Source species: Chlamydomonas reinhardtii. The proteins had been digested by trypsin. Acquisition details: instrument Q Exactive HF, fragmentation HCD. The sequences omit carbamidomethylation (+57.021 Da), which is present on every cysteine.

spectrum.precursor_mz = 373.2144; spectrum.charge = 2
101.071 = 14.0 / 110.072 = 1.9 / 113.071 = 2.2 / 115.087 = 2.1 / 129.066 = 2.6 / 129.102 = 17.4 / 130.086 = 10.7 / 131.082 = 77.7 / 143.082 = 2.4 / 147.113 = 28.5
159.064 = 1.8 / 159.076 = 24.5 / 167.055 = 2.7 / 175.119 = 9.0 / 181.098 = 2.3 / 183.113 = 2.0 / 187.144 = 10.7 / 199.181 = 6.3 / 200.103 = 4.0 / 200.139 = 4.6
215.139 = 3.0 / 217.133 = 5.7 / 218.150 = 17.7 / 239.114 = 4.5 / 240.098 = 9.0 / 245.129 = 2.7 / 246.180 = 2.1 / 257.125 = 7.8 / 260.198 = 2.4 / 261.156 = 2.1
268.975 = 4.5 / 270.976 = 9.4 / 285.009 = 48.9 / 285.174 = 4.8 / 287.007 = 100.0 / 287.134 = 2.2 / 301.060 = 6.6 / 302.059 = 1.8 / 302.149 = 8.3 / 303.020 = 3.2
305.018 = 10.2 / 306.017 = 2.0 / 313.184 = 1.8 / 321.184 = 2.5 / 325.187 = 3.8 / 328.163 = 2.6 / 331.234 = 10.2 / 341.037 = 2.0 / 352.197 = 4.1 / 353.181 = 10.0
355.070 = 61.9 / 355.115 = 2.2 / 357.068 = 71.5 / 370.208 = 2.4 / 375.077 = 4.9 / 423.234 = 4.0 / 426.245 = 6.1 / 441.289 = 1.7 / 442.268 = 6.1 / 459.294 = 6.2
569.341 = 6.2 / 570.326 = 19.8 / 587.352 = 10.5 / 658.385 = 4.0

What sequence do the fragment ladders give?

The precursor ion (m/z 373.2144, charge 2+) has a neutral mass of 744.414 Da.

y fragments, read from the C-terminus, starting with one water and one proton (19.018):
y1 147.113: +128.095 = K
y2 218.150: +71.037 = A
y3 331.234: +113.084 = L/I
y4 459.294: +128.060 = Q
y5 587.352: +128.058 = Q
y6 658.385: +71.033 = A
MH+ - last y ion: 87.04 = S

b-ion series, N-terminus onward, starting at 1.007 (a proton):
b2 159.076: +158.069 = possibly A + S, or G + T
b3 287.134: +128.058 = Q

The spectrum is assigned to SAQQLAK, calculated mass 744.413 Da. The ladders do not distinguish L from I.

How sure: firm
Peak annotations: [(147.113, "y1"), (218.150, "y2"), (331.234, "y3"), (459.294, "y4"), (587.352, "y5"), (658.385, "y6"), (159.076, "b2"), (287.134, "b3"), (129.102, "y1-H2O"), (130.086, "y1-NH3"), (200.139, "y2-H2O"), (442.268, "y4-NH3"), (570.326, "y5-NH3"), (321.184, "y6-NH3++"), (131.082, "a2"), (313.184, "QLA internal"), (328.163, "AQQ internal"), (370.208, "QQL internal"), (101.071, "Q immonium")]